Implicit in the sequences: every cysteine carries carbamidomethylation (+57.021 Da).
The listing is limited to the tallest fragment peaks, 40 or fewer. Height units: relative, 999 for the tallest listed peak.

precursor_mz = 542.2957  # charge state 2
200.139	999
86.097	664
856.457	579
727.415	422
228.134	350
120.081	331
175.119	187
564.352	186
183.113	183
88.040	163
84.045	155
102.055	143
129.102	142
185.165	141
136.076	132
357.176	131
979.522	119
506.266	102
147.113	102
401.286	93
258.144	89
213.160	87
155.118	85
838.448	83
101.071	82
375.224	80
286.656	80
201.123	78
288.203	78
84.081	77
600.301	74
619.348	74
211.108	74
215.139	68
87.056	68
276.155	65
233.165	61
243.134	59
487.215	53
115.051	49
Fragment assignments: 84.045 is imm(E-H2O), 86.097 is imm(L/I), 87.056 is a1, 102.055 is imm(E), 136.076 is imm(Y), 175.119 is y1, 200.139 is a2, 211.108 is b2-NH3, 215.139 is LE-CO internal, 228.134 is b2, 243.134 is LE internal, 288.203 is y2, 357.176 is b3, 401.286 is y3, 564.352 is y4, 727.415 is y5, 838.448 is y6-H2O, 856.457 is y6
Rank 1: NLEYYILR 99%
Calculated mass: 1082.5760 Da; Precursor error: +0.7 ppm; Backbone bonds with an ion: 6 of 7; Species: Psylliodes chrysocephalus; Order taken from the database: N1-L2
Probable co-eluting peptide: GGDKELQEFLMVEK [z=3] - 115.051 is b2, 147.113 is y1, 276.155 is y2, 375.224 is y3, 487.215 is b5, 506.266 is y4, 600.301 is b6, 619.348 is y5

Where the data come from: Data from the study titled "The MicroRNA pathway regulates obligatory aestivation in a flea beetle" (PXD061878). Sample organism: Psylliodes chrysocephalus. Recorded for this sample: material: whole body, adult females (pool of 4). The digestion used trypsin. Precursors were fragmented using HCD; instrument: Q Exactive.